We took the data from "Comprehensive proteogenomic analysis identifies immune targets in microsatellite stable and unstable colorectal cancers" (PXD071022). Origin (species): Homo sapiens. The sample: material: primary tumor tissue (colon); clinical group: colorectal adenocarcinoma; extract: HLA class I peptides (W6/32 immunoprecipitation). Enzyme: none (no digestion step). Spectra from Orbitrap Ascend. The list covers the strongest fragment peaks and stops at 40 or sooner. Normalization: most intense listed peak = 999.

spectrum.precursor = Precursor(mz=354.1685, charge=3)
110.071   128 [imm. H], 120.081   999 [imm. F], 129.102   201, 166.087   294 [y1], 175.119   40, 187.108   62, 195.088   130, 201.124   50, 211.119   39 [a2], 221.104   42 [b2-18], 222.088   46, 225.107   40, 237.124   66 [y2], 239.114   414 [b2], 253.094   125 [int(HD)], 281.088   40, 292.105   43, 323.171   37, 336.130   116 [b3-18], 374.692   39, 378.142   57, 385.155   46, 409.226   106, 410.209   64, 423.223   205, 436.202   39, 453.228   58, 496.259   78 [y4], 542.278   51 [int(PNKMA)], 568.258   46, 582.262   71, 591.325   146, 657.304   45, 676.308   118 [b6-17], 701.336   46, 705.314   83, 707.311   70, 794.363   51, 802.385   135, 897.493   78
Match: THDPNKMAF
Est. probability: 99%
Mods: none
Monoisotopic mass: 1059.4808 Da
Precursor mass error: +2.7 ppm
Explained intensity: 54%
Backbone bonds with an ion: 4 of 8
Protein: Zinc finger protein PLAGL1 (PLAGL1, Q9UM63)
Position in protein: 83-91
Neutral mass: 1059.484 Da